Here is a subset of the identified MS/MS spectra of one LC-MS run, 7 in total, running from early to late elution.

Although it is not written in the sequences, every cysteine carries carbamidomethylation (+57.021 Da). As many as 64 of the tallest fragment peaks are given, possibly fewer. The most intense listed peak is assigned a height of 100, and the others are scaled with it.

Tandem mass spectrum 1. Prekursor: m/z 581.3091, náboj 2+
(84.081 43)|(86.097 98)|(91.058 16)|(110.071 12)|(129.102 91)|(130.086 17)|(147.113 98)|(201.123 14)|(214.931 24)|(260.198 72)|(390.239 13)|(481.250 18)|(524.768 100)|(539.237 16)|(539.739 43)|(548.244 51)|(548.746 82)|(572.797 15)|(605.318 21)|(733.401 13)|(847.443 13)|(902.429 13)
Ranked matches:
1. ISNNKTDELK, probability 99%
Bond coverage: 7 of 9
Fragment matches:
(84.081 43) imm. K-NH3|(86.097 98) imm. L/I|(91.058 16) ?|(110.071 12) ?|(129.102 91) y1-H2O|(130.086 17) y1-NH3|(147.113 98) y1|(201.123 14) b2|(214.931 24) ?|(260.198 72) y2|(390.239 13) ?|(481.250 18) y8^2|(524.768 100) y9^2|(539.237 16) ?|(539.739 43) ?|(548.244 51) ?|(548.746 82) ?|(572.797 15) p-NH3^2|(605.318 21) y5|(733.401 13) y6|(847.443 13) y7|(902.429 13) b8

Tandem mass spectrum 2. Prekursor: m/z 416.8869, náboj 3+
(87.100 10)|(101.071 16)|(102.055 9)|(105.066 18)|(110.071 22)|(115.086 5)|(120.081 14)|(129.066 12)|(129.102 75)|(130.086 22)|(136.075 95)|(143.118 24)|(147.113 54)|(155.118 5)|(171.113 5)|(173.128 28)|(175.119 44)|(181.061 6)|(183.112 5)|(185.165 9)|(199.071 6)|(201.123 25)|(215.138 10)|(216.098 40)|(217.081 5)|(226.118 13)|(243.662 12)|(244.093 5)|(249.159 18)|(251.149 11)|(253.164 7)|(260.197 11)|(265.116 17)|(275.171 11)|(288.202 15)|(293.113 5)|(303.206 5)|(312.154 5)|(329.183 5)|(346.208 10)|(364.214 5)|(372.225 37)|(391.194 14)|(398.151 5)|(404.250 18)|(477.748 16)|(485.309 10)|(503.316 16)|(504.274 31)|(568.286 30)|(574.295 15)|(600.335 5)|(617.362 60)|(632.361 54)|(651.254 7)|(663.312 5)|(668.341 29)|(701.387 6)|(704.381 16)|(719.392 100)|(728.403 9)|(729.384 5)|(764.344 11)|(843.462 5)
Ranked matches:
1. IYEDKDIPQK, probability 99%
Bond coverage: 7 of 9
Fragment matches:
(87.100 10) ?|(101.071 16) imm. Q|(102.055 9) imm. E|(105.066 18) ?|(110.071 22) ?|(115.086 5) ?|(120.081 14) ?|(129.066 12) ?|(129.102 75) y1-H2O|(130.086 22) y1-NH3|(136.075 95) imm. Y|(143.118 24) ?|(147.113 54) y1|(155.118 5) ?|(171.113 5) ?|(173.128 28) ?|(175.119 44) ?|(181.061 6) ?|(183.112 5) ?|(185.165 9) ?|(199.071 6) ?|(201.123 25) ?|(215.138 10) ?|(216.098 40) ?|(217.081 5) ?|(226.118 13) ?|(243.662 12) ?|(244.093 5) ?|(249.159 18) a2|(251.149 11) ?|(253.164 7) ?|(260.197 11) ?|(265.116 17) ?|(275.171 11) y2|(288.202 15) ?|(293.113 5) ?|(303.206 5) ?|(312.154 5) ?|(329.183 5) ?|(346.208 10) ?|(364.214 5) ?|(372.225 37) y3|(391.194 14) ?|(398.151 5) ?|(404.250 18) ?|(477.748 16) y8-H2O^2|(485.309 10) y4|(503.316 16) ?|(504.274 31) ?|(568.286 30) y9^2|(574.295 15) ?|(600.335 5) y5|(617.362 60) ?|(632.361 54) ?|(651.254 7) ?|(663.312 5) ?|(668.341 29) ?|(701.387 6) ?|(704.381 16) ?|(719.392 100) ?|(728.403 9) ?|(729.384 5) ?|(764.344 11) b6|(843.462 5) y7

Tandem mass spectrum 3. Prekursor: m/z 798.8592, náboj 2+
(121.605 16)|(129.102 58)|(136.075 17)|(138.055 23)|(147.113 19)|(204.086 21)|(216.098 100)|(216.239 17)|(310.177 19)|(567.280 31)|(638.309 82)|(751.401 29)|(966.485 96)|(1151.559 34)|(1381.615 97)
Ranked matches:
1. SQDDGQSQLAEQYK, probability 99%
Bond coverage: 8 of 13
Fragment matches:
(121.605 16) ?|(129.102 58) y1-H2O|(136.075 17) imm. Y|(138.055 23) ?|(147.113 19) y1|(204.086 21) ?|(216.098 100) b2|(216.239 17) ?|(310.177 19) y2|(567.280 31) y4|(638.309 82) y5|(751.401 29) y6|(966.485 96) y8|(1151.559 34) y10|(1381.615 97) y12

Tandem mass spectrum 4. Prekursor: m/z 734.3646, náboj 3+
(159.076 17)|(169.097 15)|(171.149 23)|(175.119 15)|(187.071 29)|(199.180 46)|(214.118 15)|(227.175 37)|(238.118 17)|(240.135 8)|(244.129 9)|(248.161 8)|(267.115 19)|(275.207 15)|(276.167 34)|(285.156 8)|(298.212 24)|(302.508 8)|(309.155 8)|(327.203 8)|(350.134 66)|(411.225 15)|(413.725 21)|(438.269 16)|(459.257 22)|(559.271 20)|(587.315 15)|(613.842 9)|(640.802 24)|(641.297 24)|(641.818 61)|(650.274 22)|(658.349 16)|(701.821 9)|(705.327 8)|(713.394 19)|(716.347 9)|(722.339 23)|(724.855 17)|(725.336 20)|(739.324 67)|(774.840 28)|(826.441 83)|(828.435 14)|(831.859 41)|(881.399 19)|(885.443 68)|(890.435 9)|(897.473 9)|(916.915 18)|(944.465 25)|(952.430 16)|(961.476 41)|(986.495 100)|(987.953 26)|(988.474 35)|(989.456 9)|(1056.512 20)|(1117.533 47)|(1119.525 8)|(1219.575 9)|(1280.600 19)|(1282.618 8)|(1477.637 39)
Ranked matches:
1. ILAAAVNAPEDETGKTDENSR, probability 90%
Bond coverage: 8 of 20
Fragment matches:
(159.076 17) ?|(169.097 15) ?|(171.149 23) ?|(175.119 15) y1|(187.071 29) ?|(199.180 46) a2|(214.118 15) int AAA|(227.175 37) b2|(238.118 17) ?|(240.135 8) ?|(244.129 9) ?|(248.161 8) ?|(267.115 19) ?|(275.207 15) ?|(276.167 34) ?|(285.156 8) int AVN|(298.212 24) b3|(302.508 8) ?|(309.155 8) ?|(327.203 8) int LAAA|(350.134 66) ?|(411.225 15) ?|(413.725 21) ?|(438.269 16) ?|(459.257 22) ?|(559.271 20) ?|(587.315 15) ?|(613.842 9) ?|(640.802 24) ?|(641.297 24) ?|(641.818 61) ?|(650.274 22) ?|(658.349 16) ?|(701.821 9) ?|(705.327 8) ?|(713.394 19) ?|(716.347 9) ?|(722.339 23) ?|(724.855 17) ?|(725.336 20) ?|(739.324 67) y13^2|(774.840 28) y14^2|(826.441 83) ?|(828.435 14) ?|(831.859 41) y15^2|(881.399 19) y16^2|(885.443 68) ?|(890.435 9) ?|(897.473 9) ?|(916.915 18) y17^2|(944.465 25) ?|(952.430 16) y18^2|(961.476 41) ?|(986.495 100) ?|(987.953 26) y19^2|(988.474 35) ?|(989.456 9) y9-H2O|(1056.512 20) ?|(1117.533 47) ?|(1119.525 8) ?|(1219.575 9) ?|(1280.600 19) ?|(1282.618 8) ?|(1477.637 39) y13
Looks chimeric with: GEYMTGDQFYKK [z=2] - 187.071 = b2, 275.207 = y2, 350.134 = b3, 438.269 = y3, 713.394 = y5, 885.443 = y7, 986.495 = y8, 1117.533 = y9, 1280.600 = y10

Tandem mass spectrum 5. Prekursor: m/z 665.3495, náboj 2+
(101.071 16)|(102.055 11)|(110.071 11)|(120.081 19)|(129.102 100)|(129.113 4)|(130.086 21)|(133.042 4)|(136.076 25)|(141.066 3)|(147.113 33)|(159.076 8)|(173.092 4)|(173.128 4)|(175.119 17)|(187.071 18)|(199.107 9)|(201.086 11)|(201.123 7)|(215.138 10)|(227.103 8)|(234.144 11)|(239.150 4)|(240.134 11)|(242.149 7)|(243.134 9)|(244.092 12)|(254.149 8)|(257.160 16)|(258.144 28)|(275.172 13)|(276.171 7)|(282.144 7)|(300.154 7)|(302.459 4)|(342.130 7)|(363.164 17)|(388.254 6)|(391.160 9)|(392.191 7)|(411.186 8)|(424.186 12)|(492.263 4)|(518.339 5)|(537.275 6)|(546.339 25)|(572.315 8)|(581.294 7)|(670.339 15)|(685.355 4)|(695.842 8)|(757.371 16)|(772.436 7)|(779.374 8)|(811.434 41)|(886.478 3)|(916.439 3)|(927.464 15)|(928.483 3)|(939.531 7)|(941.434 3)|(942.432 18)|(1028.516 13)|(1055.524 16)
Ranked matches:
1. GEGFKPYYIQK, probability 90%
Bond coverage: 8 of 10
Fragment matches:
(101.071 16) imm. Q|(102.055 11) imm. E|(110.071 11) ?|(120.081 19) imm. F|(129.102 100) y1-H2O|(129.113 4) ?|(130.086 21) y1-NH3|(133.042 4) ?|(136.076 25) imm. Y|(141.066 3) ?|(147.113 33) y1|(159.076 8) a2|(173.092 4) ?|(173.128 4) ?|(175.119 17) ?|(187.071 18) b2|(199.107 9) ?|(201.086 11) ?|(201.123 7) ?|(215.138 10) ?|(227.103 8) ?|(234.144 11) ?|(239.150 4) ?|(240.134 11) ?|(242.149 7) ?|(243.134 9) ?|(244.092 12) b3|(254.149 8) ?|(257.160 16) y2-H2O|(258.144 28) y2-NH3|(275.172 13) y2|(276.171 7) ?|(282.144 7) ?|(300.154 7) ?|(302.459 4) ?|(342.130 7) ?|(363.164 17) a4|(388.254 6) y3|(391.160 9) b4|(392.191 7) ?|(411.186 8) ?|(424.186 12) int PYY|(492.263 4) ?|(518.339 5) ?|(537.275 6) ?|(546.339 25) ?|(572.315 8) y9^2|(581.294 7) ?|(670.339 15) ?|(685.355 4) ?|(695.842 8) ?|(757.371 16) ?|(772.436 7) ?|(779.374 8) b7|(811.434 41) y6|(886.478 3) ?|(916.439 3) ?|(927.464 15) ?|(928.483 3) ?|(939.531 7) y7|(941.434 3) ?|(942.432 18) b8|(1028.516 13) ?|(1055.524 16) b9

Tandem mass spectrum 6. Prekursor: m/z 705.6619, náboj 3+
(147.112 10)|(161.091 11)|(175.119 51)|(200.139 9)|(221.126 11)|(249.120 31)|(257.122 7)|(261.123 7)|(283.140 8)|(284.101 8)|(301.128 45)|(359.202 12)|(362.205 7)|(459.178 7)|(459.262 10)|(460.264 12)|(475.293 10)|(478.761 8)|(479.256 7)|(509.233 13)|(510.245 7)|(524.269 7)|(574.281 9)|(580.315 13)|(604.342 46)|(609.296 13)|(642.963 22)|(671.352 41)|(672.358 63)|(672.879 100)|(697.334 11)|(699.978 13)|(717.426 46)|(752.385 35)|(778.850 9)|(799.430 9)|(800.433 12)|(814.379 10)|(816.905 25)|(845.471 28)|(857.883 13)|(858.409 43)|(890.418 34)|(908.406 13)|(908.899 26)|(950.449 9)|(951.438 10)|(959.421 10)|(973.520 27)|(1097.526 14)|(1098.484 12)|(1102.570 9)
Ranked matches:
1. TSM[+15.9949]M[+15.9949]EGSGSLEQQLEATKR, probability 99%
Bond coverage: 11 of 18
Fragment matches:
(147.112 10) ?|(161.091 11) a2|(175.119 51) y1|(200.139 9) ?|(221.126 11) ?|(249.120 31) ?|(257.122 7) ?|(261.123 7) ?|(283.140 8) ?|(284.101 8) ?|(301.128 45) ?|(359.202 12) ?|(362.205 7) ?|(459.178 7) ?|(459.262 10) ?|(460.264 12) ?|(475.293 10) y4|(478.761 8) y8-NH3^2|(479.256 7) ?|(509.233 13) ?|(510.245 7) ?|(524.269 7) ?|(574.281 9) ?|(580.315 13) ?|(604.342 46) y5|(609.296 13) ?|(642.963 22) y17^3|(671.352 41) y12-H2O^2|(672.358 63) ?|(672.879 100) ?|(697.334 11) ?|(699.978 13) p-NH3^3|(717.426 46) y6|(752.385 35) y14^2|(778.850 9) ?|(799.430 9) ?|(800.433 12) ?|(814.379 10) ?|(816.905 25) y15^2|(845.471 28) y7|(857.883 13) ?|(858.409 43) ?|(890.418 34) y16^2|(908.406 13) ?|(908.899 26) ?|(950.449 9) ?|(951.438 10) ?|(959.421 10) ?|(973.520 27) y8|(1097.526 14) ?|(1098.484 12) ?|(1102.570 9) y9

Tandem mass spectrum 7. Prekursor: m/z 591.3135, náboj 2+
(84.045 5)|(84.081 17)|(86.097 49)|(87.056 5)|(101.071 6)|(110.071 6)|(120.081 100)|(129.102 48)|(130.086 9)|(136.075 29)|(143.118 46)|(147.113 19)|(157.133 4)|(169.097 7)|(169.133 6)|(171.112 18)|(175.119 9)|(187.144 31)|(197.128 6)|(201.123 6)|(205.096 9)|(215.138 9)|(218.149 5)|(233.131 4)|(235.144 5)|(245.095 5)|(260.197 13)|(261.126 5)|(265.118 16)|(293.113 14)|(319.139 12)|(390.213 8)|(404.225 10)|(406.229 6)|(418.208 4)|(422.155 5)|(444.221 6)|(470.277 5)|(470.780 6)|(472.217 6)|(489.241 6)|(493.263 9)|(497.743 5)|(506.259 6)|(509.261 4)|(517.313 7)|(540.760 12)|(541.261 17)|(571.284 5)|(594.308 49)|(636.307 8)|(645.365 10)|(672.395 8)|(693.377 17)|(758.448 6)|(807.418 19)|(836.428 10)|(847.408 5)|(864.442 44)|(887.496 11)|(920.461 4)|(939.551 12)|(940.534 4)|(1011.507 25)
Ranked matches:
1. GLFGNVTSSTAK, probability 99%
Bond coverage: 9 of 11
Fragment matches:
(84.045 5) ?|(84.081 17) imm. K-NH3|(86.097 49) imm. L/I|(87.056 5) imm. N|(101.071 6) ?|(110.071 6) ?|(120.081 100) imm. F|(129.102 48) y1-H2O|(130.086 9) y1-NH3|(136.075 29) ?|(143.118 46) a2|(147.113 19) y1|(157.133 4) ?|(169.097 7) ?|(169.133 6) ?|(171.112 18) b2|(175.119 9) ?|(187.144 31) ?|(197.128 6) ?|(201.123 6) y2-NH3|(205.096 9) int FG|(215.138 9) ?|(218.149 5) y2|(233.131 4) ?|(235.144 5) ?|(245.095 5) ?|(260.197 13) ?|(261.126 5) ?|(265.118 16) ?|(293.113 14) ?|(319.139 12) int FGN|(390.213 8) ?|(404.225 10) ?|(406.229 6) y4|(418.208 4) int FGNV|(422.155 5) ?|(444.221 6) ?|(470.277 5) ?|(470.780 6) ?|(472.217 6) b5-NH3|(489.241 6) b5|(493.263 9) y5|(497.743 5) y10-NH3^2|(506.259 6) y10^2|(509.261 4) ?|(517.313 7) ?|(540.760 12) ?|(541.261 17) ?|(571.284 5) b6-NH3|(594.308 49) y6|(636.307 8) ?|(645.365 10) ?|(672.395 8) ?|(693.377 17) y7|(758.448 6) ?|(807.418 19) y8|(836.428 10) ?|(847.408 5) y9-NH3|(864.442 44) y9|(887.496 11) ?|(920.461 4) ?|(939.551 12) ?|(940.534 4) ?|(1011.507 25) y10
Looks chimeric with: YEELQITAGR [z=2] - 175.119 = y1, 293.113 = b2, 404.225 = y4, 422.155 = b3, 645.365 = y6, 758.448 = y7, 887.496 = y8

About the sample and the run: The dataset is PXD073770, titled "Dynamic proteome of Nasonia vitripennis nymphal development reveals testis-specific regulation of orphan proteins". Biological source: Nasonia vitripennis. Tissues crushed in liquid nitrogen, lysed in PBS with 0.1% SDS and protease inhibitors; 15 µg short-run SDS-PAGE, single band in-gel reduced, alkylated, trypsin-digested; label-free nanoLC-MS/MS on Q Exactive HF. The protein sample was treated with trypsin for digestion. Instrument = Q Exactive HF.